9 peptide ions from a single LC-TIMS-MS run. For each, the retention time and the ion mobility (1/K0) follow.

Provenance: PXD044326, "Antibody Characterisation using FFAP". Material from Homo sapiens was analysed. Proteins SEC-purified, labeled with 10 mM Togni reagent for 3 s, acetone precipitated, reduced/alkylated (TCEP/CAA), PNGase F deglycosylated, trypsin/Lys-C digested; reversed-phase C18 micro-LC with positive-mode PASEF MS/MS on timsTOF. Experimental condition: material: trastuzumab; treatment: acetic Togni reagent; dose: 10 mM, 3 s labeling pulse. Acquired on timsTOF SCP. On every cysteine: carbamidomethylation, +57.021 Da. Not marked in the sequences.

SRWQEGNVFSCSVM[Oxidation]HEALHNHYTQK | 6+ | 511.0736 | 18.7 min | 0.675
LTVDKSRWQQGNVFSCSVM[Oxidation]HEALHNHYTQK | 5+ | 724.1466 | 21.2 min | 0.934
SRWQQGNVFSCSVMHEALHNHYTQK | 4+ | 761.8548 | 23.5 min | 0.947
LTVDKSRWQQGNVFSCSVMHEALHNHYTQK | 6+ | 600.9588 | 24.4 min | 0.849
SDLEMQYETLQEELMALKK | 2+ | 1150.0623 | 33.8 min | 1.291
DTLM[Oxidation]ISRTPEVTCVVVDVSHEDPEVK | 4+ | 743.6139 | 28.0 min | 0.977
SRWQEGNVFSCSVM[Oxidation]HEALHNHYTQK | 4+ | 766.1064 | 20.2 min | 0.945
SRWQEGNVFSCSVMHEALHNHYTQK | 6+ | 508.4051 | 23.4 min | 0.733
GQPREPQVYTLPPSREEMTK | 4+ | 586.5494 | 16.1 min | 0.873